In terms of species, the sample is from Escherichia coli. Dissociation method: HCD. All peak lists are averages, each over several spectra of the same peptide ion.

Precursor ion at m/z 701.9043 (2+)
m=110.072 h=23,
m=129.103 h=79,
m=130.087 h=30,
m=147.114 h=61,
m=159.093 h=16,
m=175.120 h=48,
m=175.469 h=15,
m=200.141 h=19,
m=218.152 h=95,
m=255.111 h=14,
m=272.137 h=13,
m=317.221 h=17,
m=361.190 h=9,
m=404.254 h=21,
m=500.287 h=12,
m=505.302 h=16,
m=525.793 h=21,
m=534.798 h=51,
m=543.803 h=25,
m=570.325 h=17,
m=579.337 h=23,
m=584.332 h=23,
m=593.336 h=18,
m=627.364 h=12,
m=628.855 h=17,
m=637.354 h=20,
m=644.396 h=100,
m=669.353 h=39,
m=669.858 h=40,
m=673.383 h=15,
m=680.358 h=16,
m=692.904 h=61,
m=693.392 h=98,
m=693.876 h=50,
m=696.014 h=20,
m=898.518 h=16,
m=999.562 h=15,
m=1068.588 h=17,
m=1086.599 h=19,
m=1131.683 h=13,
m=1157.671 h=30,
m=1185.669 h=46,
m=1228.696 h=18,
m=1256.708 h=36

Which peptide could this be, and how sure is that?
DRKGAVASLTSVAK
Confidence: 99%

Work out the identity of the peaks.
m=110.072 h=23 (unassigned),
m=129.103 h=79 (y1-H2O),
m=130.087 h=30 (y1-NH3),
m=147.114 h=61 (y1),
m=159.093 h=16 (unassigned),
m=175.120 h=48 (unassigned),
m=175.469 h=15 (unassigned),
m=200.141 h=19 (y2-H2O),
m=218.152 h=95 (y2),
m=255.111 h=14 (b2-NH3),
m=272.137 h=13 (b2),
m=317.221 h=17 (y3),
m=361.190 h=9 (unassigned),
m=404.254 h=21 (y4),
m=500.287 h=12 (b10^2+),
m=505.302 h=16 (y5),
m=525.793 h=21 (unassigned),
m=534.798 h=51 (b11-H2O^2+),
m=543.803 h=25 (b11^2+),
m=570.325 h=17 (unassigned),
m=579.337 h=23 (unassigned),
m=584.332 h=23 (b12-H2O^2+),
m=593.336 h=18 (b12^2+),
m=627.364 h=12 (b6),
m=628.855 h=17 (b13^2+),
m=637.354 h=20 (unassigned),
m=644.396 h=100 (y13^2+),
m=669.353 h=39 (unassigned),
m=669.858 h=40 (unassigned),
m=673.383 h=15 (unassigned),
m=680.358 h=16 (unassigned),
m=692.904 h=61 (prec-H2O^2+),
m=693.392 h=98 (prec-NH3^2+),
m=693.876 h=50 (unassigned),
m=696.014 h=20 (unassigned),
m=898.518 h=16 (b9),
m=999.562 h=15 (b10),
m=1068.588 h=17 (b11-H2O),
m=1086.599 h=19 (b11),
m=1131.683 h=13 (y12),
m=1157.671 h=30 (a12),
m=1185.669 h=46 (b12),
m=1228.696 h=18 (a13),
m=1256.708 h=36 (b13)

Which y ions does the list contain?
y1, y2, y3, y4, y5, y12 and y13.

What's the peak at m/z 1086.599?
The ion b11 accounts for m/z 1086.599: the first 11 residues (DRKGAVASLTS), charge 1+.

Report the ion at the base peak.
The ion at m/z 644.396 is y13^2+, corresponding to the last 13 residues (RKGAVASLTSVAK), charge 2+.

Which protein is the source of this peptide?
PFL-like enzyme TdcE (tdcE, P42632), residues 645 to 658.